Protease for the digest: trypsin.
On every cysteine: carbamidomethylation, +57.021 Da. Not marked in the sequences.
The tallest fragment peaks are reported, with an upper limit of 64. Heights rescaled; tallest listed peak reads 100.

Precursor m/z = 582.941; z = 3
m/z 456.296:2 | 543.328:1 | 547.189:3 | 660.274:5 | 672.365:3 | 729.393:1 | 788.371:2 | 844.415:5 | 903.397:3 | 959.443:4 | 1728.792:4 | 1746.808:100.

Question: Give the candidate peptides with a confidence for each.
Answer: RVSISEGDDKIEY(ph)R
Assignment confidence: 99%

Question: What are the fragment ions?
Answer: y3 547.189 | y4 660.274 | y5 788.371 | y6 903.397 | b4 456.296 | b5 543.328 | b6 672.365 | b7 729.393 | b8 844.415 | b9 959.443 | p 1746.808

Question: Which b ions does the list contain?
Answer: b4, b5, b6, b7, b8 and b9.

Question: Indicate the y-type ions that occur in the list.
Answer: y3, y4, y5 and y6.